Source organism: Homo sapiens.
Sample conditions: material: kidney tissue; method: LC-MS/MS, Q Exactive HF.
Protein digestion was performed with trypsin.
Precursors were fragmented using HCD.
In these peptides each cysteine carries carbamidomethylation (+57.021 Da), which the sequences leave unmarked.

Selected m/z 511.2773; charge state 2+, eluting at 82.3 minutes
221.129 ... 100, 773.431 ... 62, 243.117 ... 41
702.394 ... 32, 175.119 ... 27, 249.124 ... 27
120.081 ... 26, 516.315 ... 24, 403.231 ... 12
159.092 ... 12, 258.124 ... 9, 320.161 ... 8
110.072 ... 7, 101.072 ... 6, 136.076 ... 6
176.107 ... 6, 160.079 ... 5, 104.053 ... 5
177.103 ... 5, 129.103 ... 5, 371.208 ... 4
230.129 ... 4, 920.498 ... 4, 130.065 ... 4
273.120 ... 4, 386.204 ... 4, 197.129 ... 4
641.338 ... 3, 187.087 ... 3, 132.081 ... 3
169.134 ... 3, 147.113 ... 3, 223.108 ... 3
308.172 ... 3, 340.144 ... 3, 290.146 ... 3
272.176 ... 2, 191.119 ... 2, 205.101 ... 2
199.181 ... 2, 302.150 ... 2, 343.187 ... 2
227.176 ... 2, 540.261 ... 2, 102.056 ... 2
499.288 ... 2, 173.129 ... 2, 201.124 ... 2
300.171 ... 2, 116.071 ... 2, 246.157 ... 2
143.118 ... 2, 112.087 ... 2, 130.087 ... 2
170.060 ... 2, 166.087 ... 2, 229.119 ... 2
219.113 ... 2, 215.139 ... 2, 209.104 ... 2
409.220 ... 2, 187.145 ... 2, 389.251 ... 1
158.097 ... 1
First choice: TFAWLLDR (0.99)
Mods: none | Monoisotopic mass: 1020.5393 Da | Share of listed intensity explained: 73% | Cleavages seen: 7 of 7 | Protein match: Kinesin-like protein KIF12 (KIF12, Q96FN5) | Species: Homo sapiens | Residues whose order the peaks leave open: none
Explained peaks:
221.129 ... 100 a2, 773.431 ... 62 y6, 243.117 ... 41 ?
702.394 ... 32 y5, 175.119 ... 27 y1, 249.124 ... 27 b2
120.081 ... 26 Imm-F, 516.315 ... 24 y4, 403.231 ... 12 y3
159.092 ... 12 Imm-W, 258.124 ... 9 AW internal, 320.161 ... 8 b3
110.072 ... 7 ?, 101.072 ... 6 ?, 136.076 ... 6 ?
176.107 ... 6 ?, 160.079 ... 5 ?, 104.053 ... 5 ?
177.103 ... 5 ?, 129.103 ... 5 ?, 371.208 ... 4 AWL internal
230.129 ... 4 AW-CO internal, 920.498 ... 4 y7, 130.065 ... 4 ?
273.120 ... 4 y2-NH3, 386.204 ... 4 y3-NH3, 197.129 ... 4 ?
641.338 ... 3 ?, 187.087 ... 3 ?, 132.081 ... 3 ?
169.134 ... 3 ?, 147.113 ... 3 ?, 223.108 ... 3 ?
308.172 ... 3 ?, 340.144 ... 3 ?, 290.146 ... 3 y2
272.176 ... 2 WL-CO internal, 191.119 ... 2 FA-CO internal, 205.101 ... 2 ?
199.181 ... 2 LL-CO internal, 302.150 ... 2 b3-H2O, 343.187 ... 2 y5-NH3++
227.176 ... 2 LL internal, 540.261 ... 2 ?, 102.056 ... 2 ?
499.288 ... 2 y4-NH3, 173.129 ... 2 ?, 201.124 ... 2 LD-CO internal
300.171 ... 2 WL internal, 116.071 ... 2 ?, 246.157 ... 2 ?
143.118 ... 2 ?, 112.087 ... 2 Imm-R-NH3, 130.087 ... 2 ?
170.060 ... 2 ?, 166.087 ... 2 ?, 229.119 ... 2 LD internal
219.113 ... 2 FA internal, 215.139 ... 2 ?, 209.104 ... 2 ?
409.220 ... 2 ?, 187.145 ... 2 ?, 389.251 ... 1 ?
158.097 ... 1 ?